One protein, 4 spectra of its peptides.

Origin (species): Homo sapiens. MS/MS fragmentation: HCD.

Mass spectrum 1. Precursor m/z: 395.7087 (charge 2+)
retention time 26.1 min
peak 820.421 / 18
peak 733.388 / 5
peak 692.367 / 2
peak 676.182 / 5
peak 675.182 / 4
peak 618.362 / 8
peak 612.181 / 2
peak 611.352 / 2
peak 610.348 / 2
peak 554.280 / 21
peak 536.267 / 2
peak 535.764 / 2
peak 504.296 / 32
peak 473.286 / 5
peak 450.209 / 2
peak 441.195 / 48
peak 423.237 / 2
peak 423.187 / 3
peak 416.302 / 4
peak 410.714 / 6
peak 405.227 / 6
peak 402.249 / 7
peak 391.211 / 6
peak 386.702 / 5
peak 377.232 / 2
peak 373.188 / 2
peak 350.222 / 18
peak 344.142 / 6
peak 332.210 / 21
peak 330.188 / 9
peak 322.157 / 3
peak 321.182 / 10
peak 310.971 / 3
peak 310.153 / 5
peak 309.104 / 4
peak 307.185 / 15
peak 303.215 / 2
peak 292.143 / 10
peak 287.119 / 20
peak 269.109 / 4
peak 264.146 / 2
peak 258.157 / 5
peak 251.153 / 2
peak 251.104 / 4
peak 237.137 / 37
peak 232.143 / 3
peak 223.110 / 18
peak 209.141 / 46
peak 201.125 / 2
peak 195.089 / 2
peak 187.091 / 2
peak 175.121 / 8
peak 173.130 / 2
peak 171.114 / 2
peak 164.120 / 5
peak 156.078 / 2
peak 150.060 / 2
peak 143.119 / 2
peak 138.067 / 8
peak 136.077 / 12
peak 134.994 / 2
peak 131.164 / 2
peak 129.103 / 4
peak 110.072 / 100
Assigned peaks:
150.060: y1 +M
287.119: y2 +H
344.142: y3 +G
441.195: y4 +P
554.280: y5 +I
237.137: b2 +HV
350.222: b3 +I
504.296: b5 +PG
321.182: b6^2 +H
269.109: y2-H2O
423.187: y4-H2O
332.210: b3-H2O
209.141: a2
386.702: p-H2O^2
195.089: int GH
292.143: int PGH
405.227: int IPGH
110.072: imm. H
Suggested sequence: HVIPGHM (strong, 95%)

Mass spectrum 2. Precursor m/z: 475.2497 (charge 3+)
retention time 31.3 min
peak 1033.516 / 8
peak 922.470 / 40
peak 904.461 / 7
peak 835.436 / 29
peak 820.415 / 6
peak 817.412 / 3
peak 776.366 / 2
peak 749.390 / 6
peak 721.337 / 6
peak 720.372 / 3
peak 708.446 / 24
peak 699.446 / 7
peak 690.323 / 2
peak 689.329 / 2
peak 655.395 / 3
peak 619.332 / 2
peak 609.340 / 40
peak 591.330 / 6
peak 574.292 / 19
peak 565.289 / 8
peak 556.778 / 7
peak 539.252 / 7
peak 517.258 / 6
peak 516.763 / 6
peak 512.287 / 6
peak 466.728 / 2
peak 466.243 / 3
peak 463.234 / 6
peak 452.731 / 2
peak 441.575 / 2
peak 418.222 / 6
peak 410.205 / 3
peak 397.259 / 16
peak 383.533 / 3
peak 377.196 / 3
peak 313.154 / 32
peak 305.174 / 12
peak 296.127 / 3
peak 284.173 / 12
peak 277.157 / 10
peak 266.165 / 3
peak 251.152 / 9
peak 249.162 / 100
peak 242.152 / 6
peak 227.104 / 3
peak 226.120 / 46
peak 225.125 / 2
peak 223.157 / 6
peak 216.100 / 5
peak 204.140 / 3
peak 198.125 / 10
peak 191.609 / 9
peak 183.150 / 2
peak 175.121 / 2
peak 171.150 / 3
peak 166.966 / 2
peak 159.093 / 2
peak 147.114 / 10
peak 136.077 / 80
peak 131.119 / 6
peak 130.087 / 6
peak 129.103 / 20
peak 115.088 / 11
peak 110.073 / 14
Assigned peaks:
147.114: y1 +K
284.173: y2 +H
397.259: y3 +L
512.287: y4 +D
609.340: y5 +P
305.174: y5^2
835.436: y7 +PE
418.222: y7^2
922.470: y8 +S
574.292: y10^2 +PQ
277.157: b2 +YI
129.103: y1-H2O
130.087: y1-NH3
266.165: y2-H2O
591.330: y5-H2O
720.372: y6-H2O
904.461: y8-H2O
452.731: y8-H2O^2
516.763: y9-H2O^2
517.258: y9-NH3^2
565.289: y10-H2O^2
249.162: a2
198.125: int PQ-CO
216.100: int QS
223.157: int LH-CO
226.120: int PQ
227.104: int PE
251.152: int LH
313.154: int PQS
410.205: int PQSP
463.234: int PDLH
539.252: int PQSPE
689.329: int PEPDLH
110.073: imm. H
136.077: imm. Y
Suggested sequence: YIPQSPEPDLHK (very strong, 99%)

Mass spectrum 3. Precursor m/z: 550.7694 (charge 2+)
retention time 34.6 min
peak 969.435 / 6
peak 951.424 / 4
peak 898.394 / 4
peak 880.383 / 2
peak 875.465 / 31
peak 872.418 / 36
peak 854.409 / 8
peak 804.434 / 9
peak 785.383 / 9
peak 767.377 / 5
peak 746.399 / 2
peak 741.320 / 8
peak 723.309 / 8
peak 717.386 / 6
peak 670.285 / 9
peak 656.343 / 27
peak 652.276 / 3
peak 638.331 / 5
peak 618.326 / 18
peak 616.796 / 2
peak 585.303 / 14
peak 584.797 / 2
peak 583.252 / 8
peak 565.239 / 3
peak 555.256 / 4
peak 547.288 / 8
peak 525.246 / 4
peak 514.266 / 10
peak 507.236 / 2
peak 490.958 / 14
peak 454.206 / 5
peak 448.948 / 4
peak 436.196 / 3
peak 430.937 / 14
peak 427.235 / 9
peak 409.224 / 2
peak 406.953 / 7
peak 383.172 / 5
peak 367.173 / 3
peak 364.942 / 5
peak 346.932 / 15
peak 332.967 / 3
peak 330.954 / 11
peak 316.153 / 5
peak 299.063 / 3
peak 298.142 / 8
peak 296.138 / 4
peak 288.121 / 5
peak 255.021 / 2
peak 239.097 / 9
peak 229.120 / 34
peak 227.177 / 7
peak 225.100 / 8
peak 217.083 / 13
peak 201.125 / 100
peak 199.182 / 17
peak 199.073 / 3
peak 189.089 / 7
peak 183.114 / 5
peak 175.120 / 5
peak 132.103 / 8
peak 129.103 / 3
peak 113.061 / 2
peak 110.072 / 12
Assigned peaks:
132.103: y1 +L
427.235: y4 +HSA
514.266: y5 +S
585.303: y6 +A
656.343: y7 +A
785.383: y8 +E
872.418: y9 +S
229.120: b2 +DL
316.153: b3 +S
898.394: b9
969.435: b10 +A
409.224: y4-H2O
638.331: y7-H2O
767.377: y8-H2O
854.409: y9-H2O
298.142: b3-H2O
880.383: b9-H2O
951.424: b10-H2O
201.125: a2
189.089: int SE-CO
199.073: int SE-H2O
217.083: int SE
225.100: int SH
288.121: int SEA
296.138: int ASH
367.173: int AASH
383.172: int ASHS
110.072: imm. H
Suggested sequence: DLSEAASHSAL (very strong, 99%)

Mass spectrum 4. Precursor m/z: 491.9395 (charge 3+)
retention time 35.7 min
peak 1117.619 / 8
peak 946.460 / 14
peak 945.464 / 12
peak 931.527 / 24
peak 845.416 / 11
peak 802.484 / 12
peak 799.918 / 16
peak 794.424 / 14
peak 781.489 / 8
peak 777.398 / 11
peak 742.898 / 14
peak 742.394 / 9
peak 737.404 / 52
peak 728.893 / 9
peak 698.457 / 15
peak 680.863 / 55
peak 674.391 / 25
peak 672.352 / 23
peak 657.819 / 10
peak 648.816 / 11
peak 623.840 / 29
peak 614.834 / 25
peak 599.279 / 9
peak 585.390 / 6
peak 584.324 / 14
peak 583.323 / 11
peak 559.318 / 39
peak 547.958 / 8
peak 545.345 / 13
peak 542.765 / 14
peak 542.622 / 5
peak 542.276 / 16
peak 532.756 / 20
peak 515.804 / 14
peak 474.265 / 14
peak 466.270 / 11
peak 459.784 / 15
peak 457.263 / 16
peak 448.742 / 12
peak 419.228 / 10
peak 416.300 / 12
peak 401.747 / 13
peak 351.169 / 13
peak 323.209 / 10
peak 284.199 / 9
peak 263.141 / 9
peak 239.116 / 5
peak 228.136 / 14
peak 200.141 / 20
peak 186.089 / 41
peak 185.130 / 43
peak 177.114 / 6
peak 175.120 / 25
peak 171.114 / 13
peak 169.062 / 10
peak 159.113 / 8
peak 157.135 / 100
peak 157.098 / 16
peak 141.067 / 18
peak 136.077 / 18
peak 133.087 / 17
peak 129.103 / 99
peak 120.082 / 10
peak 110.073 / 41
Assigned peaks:
175.120: y1 +R
416.300: y3 +LK
545.345: y4 +E
674.391: y5 +E
802.484: y6 +K
401.747: y6^2
931.527: y7 +E
466.270: y7^2
515.804: y8^2 +V
1117.619: y9 +S
559.318: y9^2
623.840: y10^2 +E
680.863: y11^2 +N
228.136: b2 +LN
457.263: y7-H2O^2
614.834: y10-H2O^2
672.352: y11-NH3^2
200.141: a2
737.404: p^2
Suggested sequence: LNESVEKEELKR (very strong, 99%)

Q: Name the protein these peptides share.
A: Protein tyrosine phosphatase domain-containing protein 1 (PTPDC1, A2A3K4).

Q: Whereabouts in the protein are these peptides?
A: HVIPGHM (46-52), YIPQSPEPDLHK (434-445), DLSEAASHSAL (570-580), LNESVEKEELKR (600-611).

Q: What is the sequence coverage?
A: 6% (42 of 754 residues).